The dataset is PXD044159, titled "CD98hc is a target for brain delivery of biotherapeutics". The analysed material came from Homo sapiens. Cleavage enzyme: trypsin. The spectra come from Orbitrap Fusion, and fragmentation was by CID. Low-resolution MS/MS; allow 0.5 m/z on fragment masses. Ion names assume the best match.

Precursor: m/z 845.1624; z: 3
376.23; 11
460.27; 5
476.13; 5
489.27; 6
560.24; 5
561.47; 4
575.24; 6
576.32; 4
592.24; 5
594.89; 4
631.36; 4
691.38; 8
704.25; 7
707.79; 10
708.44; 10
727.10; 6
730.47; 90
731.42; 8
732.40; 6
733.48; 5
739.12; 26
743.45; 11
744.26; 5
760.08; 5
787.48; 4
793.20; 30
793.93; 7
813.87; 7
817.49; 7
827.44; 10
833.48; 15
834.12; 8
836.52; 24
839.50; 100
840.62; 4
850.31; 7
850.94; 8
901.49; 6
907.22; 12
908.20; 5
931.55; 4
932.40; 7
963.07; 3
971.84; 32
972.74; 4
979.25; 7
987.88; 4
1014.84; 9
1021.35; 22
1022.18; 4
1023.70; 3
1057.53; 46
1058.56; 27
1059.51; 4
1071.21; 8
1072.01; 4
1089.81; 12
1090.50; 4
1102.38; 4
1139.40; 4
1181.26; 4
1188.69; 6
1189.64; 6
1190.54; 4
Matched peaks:
376.23,y1
489.27,y2
631.36,y4
1057.53,y8
707.79,y9(2+)
743.45,y10(2+)
793.20,y11(2+)
907.22,y13(2+)
971.84,y14(2+)
1021.35,y15(2+)
1089.81,y16(2+)
592.24,b5
739.12,b11(2+)
787.48,b12(2+)
901.49,b14(2+)
827.44,y6-18
476.13,b4-17
575.24,b5-17
704.25,b6-17
932.40,b8-17
839.50,precursor-18(3+)
1058.56,y8 M+1
Leading candidate: QQVHVELDVAK[TMT6plex]PDLTAALK[TMT6plex]
Confidence: high
Precursor mass error: -1.1 ppm
Cleavages seen: 13 of 18
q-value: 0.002
From protein: Glial fibrillary acidic protein (GFAP, P14136)